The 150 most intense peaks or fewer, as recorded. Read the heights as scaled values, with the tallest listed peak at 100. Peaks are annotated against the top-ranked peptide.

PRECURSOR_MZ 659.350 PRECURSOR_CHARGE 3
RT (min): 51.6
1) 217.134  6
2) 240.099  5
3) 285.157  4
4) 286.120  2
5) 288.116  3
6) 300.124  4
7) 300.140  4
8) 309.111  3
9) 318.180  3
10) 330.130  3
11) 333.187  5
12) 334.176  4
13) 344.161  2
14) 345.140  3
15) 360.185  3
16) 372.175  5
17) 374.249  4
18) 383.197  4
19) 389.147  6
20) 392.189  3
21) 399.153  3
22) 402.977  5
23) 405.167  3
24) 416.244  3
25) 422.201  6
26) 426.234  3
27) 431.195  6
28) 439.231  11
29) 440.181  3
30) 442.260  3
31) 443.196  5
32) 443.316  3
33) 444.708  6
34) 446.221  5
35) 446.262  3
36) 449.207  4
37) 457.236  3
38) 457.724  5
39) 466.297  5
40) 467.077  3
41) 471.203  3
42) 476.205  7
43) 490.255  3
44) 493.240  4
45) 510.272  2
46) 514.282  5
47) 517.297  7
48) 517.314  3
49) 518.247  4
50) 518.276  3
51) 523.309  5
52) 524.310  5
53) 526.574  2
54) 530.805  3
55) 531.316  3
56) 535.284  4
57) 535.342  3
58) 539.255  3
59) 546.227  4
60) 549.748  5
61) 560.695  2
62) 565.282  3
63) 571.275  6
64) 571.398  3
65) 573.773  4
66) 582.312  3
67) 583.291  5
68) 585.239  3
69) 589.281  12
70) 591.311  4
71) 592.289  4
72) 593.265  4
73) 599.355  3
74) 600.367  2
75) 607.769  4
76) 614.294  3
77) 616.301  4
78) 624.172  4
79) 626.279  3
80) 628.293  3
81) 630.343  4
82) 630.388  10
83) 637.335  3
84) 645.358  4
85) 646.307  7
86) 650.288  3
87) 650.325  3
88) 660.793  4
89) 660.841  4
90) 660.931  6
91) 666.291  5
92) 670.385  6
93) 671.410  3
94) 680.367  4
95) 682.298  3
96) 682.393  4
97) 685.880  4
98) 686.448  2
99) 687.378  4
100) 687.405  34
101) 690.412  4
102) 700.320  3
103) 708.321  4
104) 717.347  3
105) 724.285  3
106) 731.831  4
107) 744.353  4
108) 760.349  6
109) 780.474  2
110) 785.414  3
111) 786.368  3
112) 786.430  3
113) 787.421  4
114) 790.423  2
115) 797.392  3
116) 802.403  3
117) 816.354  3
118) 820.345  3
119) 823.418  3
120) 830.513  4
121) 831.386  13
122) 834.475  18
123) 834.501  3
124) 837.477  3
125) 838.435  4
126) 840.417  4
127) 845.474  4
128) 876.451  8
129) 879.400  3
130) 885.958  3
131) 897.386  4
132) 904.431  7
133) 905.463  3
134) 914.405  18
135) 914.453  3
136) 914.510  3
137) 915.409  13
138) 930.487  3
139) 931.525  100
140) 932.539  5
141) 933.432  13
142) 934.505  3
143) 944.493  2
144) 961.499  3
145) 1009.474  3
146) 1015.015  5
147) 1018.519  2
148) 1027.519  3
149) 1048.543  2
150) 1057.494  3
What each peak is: 446.262 [y4] | 517.297 [y5 +A] | 630.388 [y6 +L] | 687.405 [y7 +G] | 834.475 [y8 +F] | 931.525 [y9 +P] | 405.167 [b4] | 476.205 [b5 +A] | 589.281 [b6 +L] | 646.307 [b7 +G] | 760.349 [b8 +N] | 831.386 [b9 +A] | 670.385 [y7-NH3] | 914.510 [y9-NH3] | 685.880 [y14-NH3^2] | 571.275 [b6-H2O] | 628.293 [b7-H2O] | 1027.519 [b11-H2O] | 285.157 [int(LGN)] | 318.180 [int(FGL)] | 599.355 [int(PFGLAL)]
Interpretation: TSSEALGNATLPFGLALADK
Match probability: 0.99
Modified residues: none
Formula: C87H142N22O30
Calculated monoisotopic mass: 1975.0262 Da
Explained intensity: 33%
Cleavages seen: 12 of 19
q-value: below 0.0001
Organism: Caulobacter vibrioides
Residues whose order the peaks leave open: T1-E4, T10-L11, L17-K20

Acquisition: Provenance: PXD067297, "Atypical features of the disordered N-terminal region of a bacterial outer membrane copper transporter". The sample analysed here came from Caulobacter vibrioides NA1000. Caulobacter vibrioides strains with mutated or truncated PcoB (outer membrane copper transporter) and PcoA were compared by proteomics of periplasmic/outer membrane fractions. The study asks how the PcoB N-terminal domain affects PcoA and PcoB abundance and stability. Sample conditions: strain: NA1000; medium: PYE. Proteins were digested with trypsin. The instrument was timsTOF Pro.